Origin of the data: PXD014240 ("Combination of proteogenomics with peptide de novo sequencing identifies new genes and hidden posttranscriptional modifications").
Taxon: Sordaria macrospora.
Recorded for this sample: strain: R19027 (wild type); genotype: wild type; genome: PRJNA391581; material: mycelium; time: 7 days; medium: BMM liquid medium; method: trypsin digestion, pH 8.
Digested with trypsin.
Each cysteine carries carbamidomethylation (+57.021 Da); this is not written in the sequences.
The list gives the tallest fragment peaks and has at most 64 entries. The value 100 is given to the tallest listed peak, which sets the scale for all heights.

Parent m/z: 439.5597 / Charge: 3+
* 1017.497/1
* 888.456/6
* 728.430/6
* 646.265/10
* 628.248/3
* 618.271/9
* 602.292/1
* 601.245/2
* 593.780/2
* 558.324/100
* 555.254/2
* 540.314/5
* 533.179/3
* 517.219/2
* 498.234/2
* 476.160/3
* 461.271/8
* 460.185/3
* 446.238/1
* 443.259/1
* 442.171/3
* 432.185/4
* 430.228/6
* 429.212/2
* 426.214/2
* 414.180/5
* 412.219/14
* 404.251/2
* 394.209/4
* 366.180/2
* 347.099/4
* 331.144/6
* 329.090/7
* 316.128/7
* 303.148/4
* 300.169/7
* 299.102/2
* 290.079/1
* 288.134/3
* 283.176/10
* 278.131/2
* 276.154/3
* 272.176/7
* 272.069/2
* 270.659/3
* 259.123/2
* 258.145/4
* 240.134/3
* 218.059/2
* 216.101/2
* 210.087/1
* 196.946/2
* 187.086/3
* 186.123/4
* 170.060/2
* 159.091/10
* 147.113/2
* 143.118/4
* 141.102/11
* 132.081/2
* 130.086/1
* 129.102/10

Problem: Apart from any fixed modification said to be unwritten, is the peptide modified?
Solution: No modification to report.

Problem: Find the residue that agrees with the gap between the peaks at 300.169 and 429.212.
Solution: That is a gap of 129.043, so it matches glutamate (E) (residue mass 129.043).

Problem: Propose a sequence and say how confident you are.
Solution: IWECGIPGKEK
Conf.: 99%

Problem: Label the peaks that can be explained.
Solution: {"147.113": "y1", "276.154": "y2", "404.251": "y3", "461.271": "y4", "558.324": "y5", "728.430": "y7", "888.456": "y8", "1017.497": "y9", "602.292": "y10 2+", "300.169": "b2", "429.212": "b3", "646.265": "b5", "129.102": "y1-H2O", "130.086": "y1-NH3", "258.145": "y2-H2O", "443.259": "y4-H2O", "540.314": "y5-H2O", "270.659": "y5-H2O 2+", "593.780": "y10-NH3 2+", "628.248": "b5-H2O", "272.176": "a2", "618.271": "a5", "186.123": "int. GK", "218.059": "int. CG", "272.069": "int. EC-H2O", "283.176": "int. PGK", "288.134": "int. WE-CO", "290.079": "int. EC", "316.128": "int. WE", "329.090": "int. ECG-H2O", "331.144": "int. CGI", "347.099": "int. ECG", "412.219": "int. PGKE", "460.185": "int. ECGI", "476.160": "int. WEC", "533.179": "int. WECG", "159.091": "Imm-W"}